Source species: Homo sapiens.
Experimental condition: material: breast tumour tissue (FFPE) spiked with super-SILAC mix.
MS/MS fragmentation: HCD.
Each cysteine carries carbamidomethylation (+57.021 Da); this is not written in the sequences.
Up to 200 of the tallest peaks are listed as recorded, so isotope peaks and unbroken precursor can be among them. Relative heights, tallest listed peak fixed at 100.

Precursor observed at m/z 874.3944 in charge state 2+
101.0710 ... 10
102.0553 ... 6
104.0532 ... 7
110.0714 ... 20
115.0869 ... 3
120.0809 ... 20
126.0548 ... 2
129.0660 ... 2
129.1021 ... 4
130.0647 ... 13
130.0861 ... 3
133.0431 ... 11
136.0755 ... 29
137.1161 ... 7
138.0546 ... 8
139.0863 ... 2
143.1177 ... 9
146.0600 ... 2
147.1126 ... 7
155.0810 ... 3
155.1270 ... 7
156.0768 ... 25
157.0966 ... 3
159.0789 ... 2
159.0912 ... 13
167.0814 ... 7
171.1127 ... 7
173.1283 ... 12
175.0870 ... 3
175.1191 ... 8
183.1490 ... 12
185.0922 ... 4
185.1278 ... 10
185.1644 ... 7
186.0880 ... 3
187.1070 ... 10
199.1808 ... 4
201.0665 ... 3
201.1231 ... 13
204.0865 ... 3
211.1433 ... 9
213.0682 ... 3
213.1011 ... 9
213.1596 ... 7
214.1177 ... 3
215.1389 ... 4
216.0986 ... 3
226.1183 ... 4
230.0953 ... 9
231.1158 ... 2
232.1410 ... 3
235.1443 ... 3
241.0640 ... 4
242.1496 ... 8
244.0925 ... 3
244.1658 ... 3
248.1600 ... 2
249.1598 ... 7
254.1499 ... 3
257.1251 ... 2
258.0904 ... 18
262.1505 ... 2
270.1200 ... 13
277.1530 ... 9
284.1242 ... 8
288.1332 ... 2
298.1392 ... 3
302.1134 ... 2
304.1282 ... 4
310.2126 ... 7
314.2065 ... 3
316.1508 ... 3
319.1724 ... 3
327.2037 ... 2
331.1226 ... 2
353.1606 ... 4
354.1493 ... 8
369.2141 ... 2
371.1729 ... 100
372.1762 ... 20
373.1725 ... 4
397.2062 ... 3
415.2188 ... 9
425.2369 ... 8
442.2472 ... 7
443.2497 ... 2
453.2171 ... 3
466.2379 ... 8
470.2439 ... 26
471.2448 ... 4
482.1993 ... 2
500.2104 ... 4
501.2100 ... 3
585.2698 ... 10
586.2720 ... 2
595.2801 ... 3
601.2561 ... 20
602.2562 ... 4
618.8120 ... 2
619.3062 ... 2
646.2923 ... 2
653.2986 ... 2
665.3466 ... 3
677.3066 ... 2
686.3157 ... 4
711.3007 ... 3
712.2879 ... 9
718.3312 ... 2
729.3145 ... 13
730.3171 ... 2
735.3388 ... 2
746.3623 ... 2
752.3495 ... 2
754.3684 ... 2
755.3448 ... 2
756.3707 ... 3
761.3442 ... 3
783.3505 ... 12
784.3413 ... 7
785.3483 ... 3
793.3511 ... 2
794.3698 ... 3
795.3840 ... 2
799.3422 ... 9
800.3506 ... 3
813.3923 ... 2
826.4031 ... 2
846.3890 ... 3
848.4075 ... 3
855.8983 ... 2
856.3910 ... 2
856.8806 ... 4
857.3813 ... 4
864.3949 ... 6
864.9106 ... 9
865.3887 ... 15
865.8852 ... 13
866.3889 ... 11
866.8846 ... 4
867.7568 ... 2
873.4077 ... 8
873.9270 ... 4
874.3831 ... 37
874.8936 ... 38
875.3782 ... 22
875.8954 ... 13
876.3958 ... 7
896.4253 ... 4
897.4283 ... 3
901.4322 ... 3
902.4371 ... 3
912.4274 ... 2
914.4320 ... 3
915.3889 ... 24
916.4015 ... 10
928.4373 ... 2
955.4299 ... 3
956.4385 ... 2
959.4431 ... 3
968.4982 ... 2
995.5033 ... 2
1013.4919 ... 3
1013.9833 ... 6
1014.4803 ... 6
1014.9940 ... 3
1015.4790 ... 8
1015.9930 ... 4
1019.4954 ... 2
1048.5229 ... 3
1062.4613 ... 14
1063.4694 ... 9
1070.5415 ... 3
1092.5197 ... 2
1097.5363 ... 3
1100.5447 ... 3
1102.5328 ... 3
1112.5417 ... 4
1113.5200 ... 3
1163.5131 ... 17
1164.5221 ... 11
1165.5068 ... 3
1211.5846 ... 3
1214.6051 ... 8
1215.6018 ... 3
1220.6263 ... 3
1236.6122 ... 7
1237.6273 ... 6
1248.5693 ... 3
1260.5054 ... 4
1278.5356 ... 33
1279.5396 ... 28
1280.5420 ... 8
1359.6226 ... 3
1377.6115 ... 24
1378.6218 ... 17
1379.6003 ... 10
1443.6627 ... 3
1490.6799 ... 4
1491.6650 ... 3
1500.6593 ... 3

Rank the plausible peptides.
CPIVDTFWQTETGGH
Certainty: 0.99

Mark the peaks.
371.1729: b3, 874.3831: p(2+), 1278.5356: y11, 1279.5396: y11 13C, 470.2439: b4, 156.0768: y1, 915.3889: y8, 1377.6115: b11, 110.0714: H immonium, 372.1762: b3 13C, 120.0809: F immonium, 601.2561: y6, 258.0904: b2, 1378.6218: b11 13C, 1163.5131: y10, 865.3887: p-18(2+), 1062.4613: y9, 865.8852: p-18(2+) 13C, 270.1200: y3, 159.0912: W immonium, 729.3145: y7, 183.1490: internal PI-28, 866.3889: p-18(2+) 13C2, 1164.5221: y10 13C, 133.0431: a1, 101.0710: Q immonium, 585.2698: b5, 211.1433: internal PI, 1063.4694: y9 13C, 213.1011: y2, 712.2879: y7-17, 230.0953: a2, 425.2369: internal PIVD, 1280.5420: y11 13C2, 442.2472: a4, 185.1644: internal IV-28, 310.2126: internal PIV, 213.1596: internal IV, 102.0553: E immonium, 866.8846: p-18(2+) 13C3, 471.2448: b4 13C, 602.2562: y6 13C, 1490.6799: y13, 500.2104: y5, 686.3157: b6, 1260.5054: y11-18, 353.1606: b3-18, 711.3007: y7-18, 794.3698: y14(2+), 298.1392: internal VDT-18, 316.1508: internal VDT, 1248.5693: b10, 216.0986: internal TGG, 730.3171: y7 13C, 586.2720: b5 13C, 482.1993: y5-18, 443.2497: a4 13C

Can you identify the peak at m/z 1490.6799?
m/z 1490.6799: y13, the last 13 residues (IVDTFWQTETGGH), charge 1+.

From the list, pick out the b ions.
b2, b3, b4, b5, b6, b10 and b11.